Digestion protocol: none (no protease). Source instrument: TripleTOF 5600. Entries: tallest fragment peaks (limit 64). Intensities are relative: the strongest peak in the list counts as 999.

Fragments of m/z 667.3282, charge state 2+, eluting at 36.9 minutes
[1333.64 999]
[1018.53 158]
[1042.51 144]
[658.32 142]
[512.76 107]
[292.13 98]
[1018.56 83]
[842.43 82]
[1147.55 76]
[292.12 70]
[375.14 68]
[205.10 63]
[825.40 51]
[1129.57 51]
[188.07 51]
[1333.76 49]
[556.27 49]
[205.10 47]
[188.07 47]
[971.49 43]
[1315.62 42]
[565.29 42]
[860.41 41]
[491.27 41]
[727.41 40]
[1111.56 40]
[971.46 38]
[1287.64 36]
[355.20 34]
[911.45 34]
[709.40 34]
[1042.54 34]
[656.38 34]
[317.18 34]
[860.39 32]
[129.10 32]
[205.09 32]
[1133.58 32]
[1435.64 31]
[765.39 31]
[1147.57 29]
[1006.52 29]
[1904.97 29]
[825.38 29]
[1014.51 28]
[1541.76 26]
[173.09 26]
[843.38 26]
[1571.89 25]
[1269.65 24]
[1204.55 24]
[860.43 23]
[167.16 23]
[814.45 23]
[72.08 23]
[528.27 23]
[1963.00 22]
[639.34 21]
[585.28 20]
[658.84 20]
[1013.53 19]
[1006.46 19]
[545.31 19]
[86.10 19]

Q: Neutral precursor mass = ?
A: The m/z less the proton mass (1.00728), all multiplied by 2, is 1332.642 Da.

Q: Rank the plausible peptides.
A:
  EADIREEKASW (confidence 0.99)

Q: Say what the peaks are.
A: y1 (205.10), y2 (292.13), y4 (491.27), y8 (1018.53), y9 (1133.58), b7 (843.38), b8 (971.49), b9 (1042.51), b10 (1129.57), b10^2+ (565.29), b7-H2O (825.38), b9-H2O^2+ (512.76), b10-H2O (1111.56), b10-H2O^2+ (556.27), a2 (173.09), precursor-H2O^2+ (658.32), immonium L/I (86.10)

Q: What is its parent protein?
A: Tripartite motif-containing protein 5 (TRIM5, Q9C035), residues 160 to 170.